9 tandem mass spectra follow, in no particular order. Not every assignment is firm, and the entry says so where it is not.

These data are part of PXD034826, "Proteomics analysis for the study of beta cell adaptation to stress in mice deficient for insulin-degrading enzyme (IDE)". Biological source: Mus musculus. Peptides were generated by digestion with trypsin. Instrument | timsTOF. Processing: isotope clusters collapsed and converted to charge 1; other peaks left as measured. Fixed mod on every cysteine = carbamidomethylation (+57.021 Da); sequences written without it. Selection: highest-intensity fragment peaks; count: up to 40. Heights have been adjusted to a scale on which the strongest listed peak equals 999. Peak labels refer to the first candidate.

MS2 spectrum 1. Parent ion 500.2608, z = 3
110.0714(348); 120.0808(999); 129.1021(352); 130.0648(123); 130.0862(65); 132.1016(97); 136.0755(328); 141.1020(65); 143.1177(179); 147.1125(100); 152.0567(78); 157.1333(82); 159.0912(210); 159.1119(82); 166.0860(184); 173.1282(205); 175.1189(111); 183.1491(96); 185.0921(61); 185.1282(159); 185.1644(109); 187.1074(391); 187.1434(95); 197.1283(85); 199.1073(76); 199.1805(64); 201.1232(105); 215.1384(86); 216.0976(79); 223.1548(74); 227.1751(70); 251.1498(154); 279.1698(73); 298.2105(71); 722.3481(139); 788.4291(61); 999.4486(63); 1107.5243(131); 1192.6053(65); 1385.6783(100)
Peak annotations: 166.0860 -> y1, 279.1698 -> y2, 1385.6783 -> y11, 183.1491 -> a2, 110.0714 -> imm. H, 120.0808 -> imm. F, 159.0912 -> imm. W
Candidate peptides:
1. LPSQEWDKVHLF [0.45]
2. something unlisted [0.55]

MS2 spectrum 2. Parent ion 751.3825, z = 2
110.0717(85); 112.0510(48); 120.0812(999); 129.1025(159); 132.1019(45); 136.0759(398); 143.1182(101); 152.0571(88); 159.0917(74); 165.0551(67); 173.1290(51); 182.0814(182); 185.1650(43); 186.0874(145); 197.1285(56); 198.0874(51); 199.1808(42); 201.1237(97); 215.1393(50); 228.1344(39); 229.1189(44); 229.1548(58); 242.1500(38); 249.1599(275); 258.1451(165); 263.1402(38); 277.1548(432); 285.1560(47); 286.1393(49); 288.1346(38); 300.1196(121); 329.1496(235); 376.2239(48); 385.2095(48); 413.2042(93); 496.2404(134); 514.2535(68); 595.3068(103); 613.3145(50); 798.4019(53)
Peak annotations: 182.0814 -> y1, 329.1496 -> y2, 277.1548 -> b2, 376.2239 -> b3, 249.1599 -> a2, 173.1290 -> int TV-CO, 186.0874 -> int GQ, 197.1285 -> int VP, 201.1237 -> int TV, 215.1393 -> int LT, 229.1189 -> int DL, 258.1451 -> int TVG, 285.1560 -> int VGQ, 300.1196 -> int PSD, 413.2042 -> int PSDL, 514.2535 -> int PSDLT, 120.0812 -> imm. F, 136.0759 -> imm. Y
Candidate peptides:
1. YLVPSDLTVGQFY [0.60]
2. something unlisted [0.40]

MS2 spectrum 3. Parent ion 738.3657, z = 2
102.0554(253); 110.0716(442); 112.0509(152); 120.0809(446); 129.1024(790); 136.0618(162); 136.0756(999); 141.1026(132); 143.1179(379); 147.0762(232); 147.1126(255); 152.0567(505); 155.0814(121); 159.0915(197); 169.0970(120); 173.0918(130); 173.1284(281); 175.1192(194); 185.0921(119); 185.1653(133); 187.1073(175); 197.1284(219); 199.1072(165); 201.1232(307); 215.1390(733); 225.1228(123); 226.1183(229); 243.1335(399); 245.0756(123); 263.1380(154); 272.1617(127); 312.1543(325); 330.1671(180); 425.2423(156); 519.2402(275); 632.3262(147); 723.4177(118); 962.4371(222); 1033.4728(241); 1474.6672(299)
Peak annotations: 147.0762 -> y2, 519.2402 -> y5, 632.3262 -> y6, 962.4371 -> y9, 1033.4728 -> y10, 243.1335 -> b2, 330.1671 -> b3, 225.1228 -> b2-H2O, 312.1543 -> b3-H2O, 425.2423 -> b4-H2O, 102.0554 -> a1, 215.1390 -> a2, 272.1617 -> int SLA
Candidate peptides:
1. ELSLASNELKDEGA [0.99]
Chemical formula: C61H102N16O26 | Precursor error: +1.2 ppm | Organism: Mus musculus

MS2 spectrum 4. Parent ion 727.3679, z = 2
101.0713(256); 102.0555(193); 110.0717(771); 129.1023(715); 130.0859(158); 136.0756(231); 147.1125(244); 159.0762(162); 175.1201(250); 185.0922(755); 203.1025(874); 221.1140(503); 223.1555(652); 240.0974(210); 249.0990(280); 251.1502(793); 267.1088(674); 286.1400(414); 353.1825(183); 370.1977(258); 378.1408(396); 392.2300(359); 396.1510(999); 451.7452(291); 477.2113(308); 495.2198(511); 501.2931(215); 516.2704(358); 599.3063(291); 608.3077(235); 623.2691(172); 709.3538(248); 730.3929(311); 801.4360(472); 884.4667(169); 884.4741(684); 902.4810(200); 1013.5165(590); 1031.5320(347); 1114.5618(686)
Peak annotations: 221.1140 -> y2, 251.1502 -> b2, 501.2931 -> b4, 730.3929 -> b6, 801.4360 -> b7, 902.4810 -> b8, 451.7452 -> b8++, 1031.5320 -> b9, 516.2704 -> b9++, 102.0555 -> y1-H2O, 203.1025 -> y2-H2O, 370.1977 -> b3-H2O, 884.4741 -> b8-H2O, 1013.5165 -> b9-H2O, 1114.5618 -> b10-H2O, 608.3077 -> b11-H2O++, 223.1555 -> a2, 101.0713 -> imm. Q, 110.0717 -> imm. H
Candidate peptides:
1. HIHITQATETTTT [0.99]
Chemical formula: C61H100N18O23 | Precursor error: +0.3 ppm | Organism: Mus musculus

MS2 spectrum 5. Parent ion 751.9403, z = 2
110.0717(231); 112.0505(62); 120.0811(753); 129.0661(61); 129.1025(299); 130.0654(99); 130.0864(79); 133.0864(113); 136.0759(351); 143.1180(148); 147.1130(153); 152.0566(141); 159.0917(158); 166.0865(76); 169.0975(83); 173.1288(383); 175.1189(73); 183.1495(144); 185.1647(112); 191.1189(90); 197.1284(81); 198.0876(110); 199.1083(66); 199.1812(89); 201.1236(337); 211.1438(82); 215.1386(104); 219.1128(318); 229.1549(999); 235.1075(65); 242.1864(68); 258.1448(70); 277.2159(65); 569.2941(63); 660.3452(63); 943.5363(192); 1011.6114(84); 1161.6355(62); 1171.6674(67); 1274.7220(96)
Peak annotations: 229.1549 -> y2, 1171.6674 -> y11, 219.1128 -> b2, 1161.6355 -> b11, 1274.7220 -> b12, 211.1438 -> y2-H2O, 191.1189 -> a2, 660.3452 -> int PSPQHI, 110.0717 -> imm. H, 120.0811 -> imm. F
Candidate peptides:
1. FALPSPQHILGLPI [0.55]
2. something unlisted [0.45]

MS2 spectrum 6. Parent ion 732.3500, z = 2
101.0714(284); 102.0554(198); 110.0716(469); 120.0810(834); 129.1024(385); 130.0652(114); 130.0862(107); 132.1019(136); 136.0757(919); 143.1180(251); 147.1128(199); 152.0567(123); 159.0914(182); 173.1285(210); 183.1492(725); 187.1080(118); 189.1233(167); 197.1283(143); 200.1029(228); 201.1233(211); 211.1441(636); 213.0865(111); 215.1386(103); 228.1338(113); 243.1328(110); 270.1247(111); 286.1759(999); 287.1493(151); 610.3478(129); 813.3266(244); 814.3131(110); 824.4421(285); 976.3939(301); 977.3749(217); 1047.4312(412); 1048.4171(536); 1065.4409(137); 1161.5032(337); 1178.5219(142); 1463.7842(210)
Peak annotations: 189.1233 -> y2, 286.1759 -> y3, 1065.4409 -> b8, 1178.5219 -> b9, 813.3266 -> b6-H2O, 814.3131 -> b6-NH3, 976.3939 -> b7-H2O, 977.3749 -> b7-NH3, 1047.4312 -> b8-H2O, 1048.4171 -> b8-NH3, 1161.5032 -> b9-NH3, 101.0714 -> a1, 287.1493 -> a2, 183.1492 -> int LP-CO, 211.1441 -> int LP, 102.0554 -> imm. E, 110.0716 -> imm. H, 136.0757 -> imm. Y, 159.0914 -> imm. W
Candidate peptides:
1. QWYESHYALPLG [0.75]
2. something unlisted [0.25]

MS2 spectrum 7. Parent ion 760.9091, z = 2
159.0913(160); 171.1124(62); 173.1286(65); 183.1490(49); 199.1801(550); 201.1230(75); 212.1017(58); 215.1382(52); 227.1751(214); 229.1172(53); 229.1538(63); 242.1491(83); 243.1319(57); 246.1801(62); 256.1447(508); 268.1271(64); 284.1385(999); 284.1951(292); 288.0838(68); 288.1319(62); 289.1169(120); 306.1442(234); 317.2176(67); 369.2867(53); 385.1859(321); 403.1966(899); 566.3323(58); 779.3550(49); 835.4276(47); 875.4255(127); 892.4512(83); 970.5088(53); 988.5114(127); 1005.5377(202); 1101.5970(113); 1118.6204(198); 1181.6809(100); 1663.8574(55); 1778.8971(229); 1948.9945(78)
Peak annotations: 306.1442 -> y2, 403.1966 -> y3, 227.1751 -> b2, 284.1951 -> b3, 566.3323 -> b6, 835.4276 -> b9, 892.4512 -> b10, 1005.5377 -> b11, 1118.6204 -> b12, 288.1319 -> y2-H2O, 385.1859 -> y3-H2O, 875.4255 -> b10-NH3, 988.5114 -> b11-NH3, 1101.5970 -> b12-NH3, 199.1801 -> a2, 171.1124 -> int LG, 212.1017 -> int PN, 256.1447 -> int PW-CO, 284.1385 -> int PW, 159.0913 -> imm. W
Candidate peptides:
1. LLGPNAGPDGLIPWT [0.99]
Chemical formula: C71H109N17O20 | Precursor error: +0.1 ppm | Organism: Mus musculus

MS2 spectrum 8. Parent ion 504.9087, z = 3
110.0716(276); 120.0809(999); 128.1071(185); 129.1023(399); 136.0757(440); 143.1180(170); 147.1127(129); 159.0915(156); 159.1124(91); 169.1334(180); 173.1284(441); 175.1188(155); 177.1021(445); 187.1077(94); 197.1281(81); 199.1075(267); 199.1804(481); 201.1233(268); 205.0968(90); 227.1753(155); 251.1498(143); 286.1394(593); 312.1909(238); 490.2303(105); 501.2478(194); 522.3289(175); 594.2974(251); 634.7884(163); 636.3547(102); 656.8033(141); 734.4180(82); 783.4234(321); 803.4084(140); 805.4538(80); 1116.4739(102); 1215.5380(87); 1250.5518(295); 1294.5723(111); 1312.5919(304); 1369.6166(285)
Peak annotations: 175.1188 -> y1, 594.2974 -> y5, 1116.4739 -> y10, 1215.5380 -> y11, 1312.5919 -> y12, 656.8033 -> y12++, 201.1233 -> b2, 1294.5723 -> y12-H2O, 173.1284 -> a2, 120.0809 -> imm. F
Candidate peptides:
1. VTPVAAVQDGFTNR with a calcium ion in place of two protons (+37.947 Da) (unlocalised) [0.40]
2. something unlisted [0.60]

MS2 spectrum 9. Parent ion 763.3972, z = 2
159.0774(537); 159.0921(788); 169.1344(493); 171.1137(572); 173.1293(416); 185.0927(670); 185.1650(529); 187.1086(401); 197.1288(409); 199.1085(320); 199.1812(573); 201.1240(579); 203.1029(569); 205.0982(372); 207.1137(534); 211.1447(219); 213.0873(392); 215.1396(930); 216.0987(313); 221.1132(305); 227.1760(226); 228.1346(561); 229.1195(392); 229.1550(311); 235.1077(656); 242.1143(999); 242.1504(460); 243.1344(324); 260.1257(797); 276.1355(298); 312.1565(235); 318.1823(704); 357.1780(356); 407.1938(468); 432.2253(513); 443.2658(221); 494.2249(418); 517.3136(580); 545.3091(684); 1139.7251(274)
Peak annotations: 221.1132 -> y2, 171.1137 -> b2, 318.1823 -> b3, 545.3091 -> b6, 203.1029 -> y2-H2O, 260.1257 -> y3-H2O, 407.1938 -> y4-H2O, 494.2249 -> y5-H2O, 517.3136 -> a6, 228.1346 -> int AGV, 276.1355 -> int GFA, 357.1780 -> int VQE
Candidate peptides:
1. LGFAGVVQEISFGTT [0.75]
2. something unlisted [0.25]